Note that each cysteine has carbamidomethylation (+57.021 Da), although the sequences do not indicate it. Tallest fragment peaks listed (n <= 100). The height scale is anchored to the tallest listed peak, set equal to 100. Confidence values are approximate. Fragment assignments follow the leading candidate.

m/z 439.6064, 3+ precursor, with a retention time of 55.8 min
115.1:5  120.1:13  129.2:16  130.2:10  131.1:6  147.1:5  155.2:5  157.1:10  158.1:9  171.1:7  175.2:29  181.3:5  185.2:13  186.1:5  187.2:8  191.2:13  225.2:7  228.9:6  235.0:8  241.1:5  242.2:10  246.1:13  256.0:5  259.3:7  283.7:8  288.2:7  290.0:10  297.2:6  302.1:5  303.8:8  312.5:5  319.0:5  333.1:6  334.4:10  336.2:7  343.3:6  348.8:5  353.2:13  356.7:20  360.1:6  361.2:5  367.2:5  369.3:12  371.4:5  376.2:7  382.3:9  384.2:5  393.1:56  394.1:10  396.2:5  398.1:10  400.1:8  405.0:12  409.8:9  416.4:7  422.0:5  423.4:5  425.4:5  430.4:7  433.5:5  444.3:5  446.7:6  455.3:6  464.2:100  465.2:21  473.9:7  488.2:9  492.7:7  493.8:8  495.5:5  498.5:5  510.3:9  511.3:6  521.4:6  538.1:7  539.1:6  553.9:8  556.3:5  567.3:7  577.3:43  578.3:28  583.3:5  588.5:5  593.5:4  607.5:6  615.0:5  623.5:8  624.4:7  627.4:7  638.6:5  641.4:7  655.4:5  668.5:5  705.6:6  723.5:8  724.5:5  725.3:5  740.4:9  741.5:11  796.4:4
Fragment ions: 175.2: y1, 246.1: y2, 393.1: y3, 464.2: y4, 577.3: y5, 242.2: b2, 641.4: b6, 740.4: b7, 157.1: y1-H2O, 120.1: Imm-F, 394.1: y3 isotope, 465.2: y4 isotope
Proposed peptide: LKLQGTVIAFAR
Confidence in the match: 99%
PTMs: none
Theoretical neutral mass: 1315.7976 Da
Error: -0.2 ppm
Bond coverage: 7 of 11
Species: Methylorubrum extorquens
Neutral mass: 1315.797 Da
Residues the ladder does not order: L1-K2, L3-T6

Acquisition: The sample is from Methylorubrum extorquens PA1. The proteins underwent trypsin digestion. Precursors were fragmented using HCD; instrument: Orbitrap Fusion. Expect fragment mass errors of up to 0.5 m/z.